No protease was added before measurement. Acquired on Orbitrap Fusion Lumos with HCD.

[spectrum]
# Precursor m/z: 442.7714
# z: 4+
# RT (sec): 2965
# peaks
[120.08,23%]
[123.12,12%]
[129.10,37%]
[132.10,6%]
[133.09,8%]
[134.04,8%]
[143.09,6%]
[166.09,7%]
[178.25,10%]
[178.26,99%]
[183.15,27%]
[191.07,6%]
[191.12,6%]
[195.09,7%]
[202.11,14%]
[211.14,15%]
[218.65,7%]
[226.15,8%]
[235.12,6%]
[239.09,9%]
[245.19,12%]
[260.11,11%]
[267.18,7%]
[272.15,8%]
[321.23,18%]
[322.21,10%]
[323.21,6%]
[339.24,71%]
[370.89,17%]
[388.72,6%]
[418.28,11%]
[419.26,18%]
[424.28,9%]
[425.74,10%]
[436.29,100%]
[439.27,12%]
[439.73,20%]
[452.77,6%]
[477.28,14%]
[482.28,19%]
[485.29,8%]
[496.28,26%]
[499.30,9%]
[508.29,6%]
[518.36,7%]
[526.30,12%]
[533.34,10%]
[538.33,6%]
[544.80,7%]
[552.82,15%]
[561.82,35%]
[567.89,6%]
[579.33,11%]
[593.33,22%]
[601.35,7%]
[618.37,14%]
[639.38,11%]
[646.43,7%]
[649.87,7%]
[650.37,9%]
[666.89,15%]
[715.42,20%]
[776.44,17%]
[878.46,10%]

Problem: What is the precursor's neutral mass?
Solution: Take the m/z, subtract 1.00728, multiply what remains by 4, and you get 1767.056 Da.

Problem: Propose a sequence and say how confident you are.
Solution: KPLPPLAFKHTVGHII
Posterior probability: 0.99
Runners-up: none

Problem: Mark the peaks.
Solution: imm F (120.08), y1 (132.10), int(PL-28) (183.15), int(GH) (195.09), int(PL) (211.14), b4(2+) (218.65), b2 (226.15), y2 (245.19), b5(2+) (267.18), b3-18 (321.23), b3-17 (322.21), b3 (339.24), y7(2+) (388.72), b4-18 (418.28), b4-17 (419.26), b4 (436.29), y4 (439.27), y8(2+) (452.77), y13(3+) (477.28), y9(2+) (526.30), b5 (533.34), y5 (538.33), y10-18(2+) (552.82), y10(2+) (561.82), y11(2+) (618.37), y6 (639.38), b6 (646.43), y12(2+) (666.89), y13(2+) (715.42), y7 (776.44)

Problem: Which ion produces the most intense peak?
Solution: m/z 436.29 is assigned as b4, that is, the first 4 residues (KPLP), charge 1+.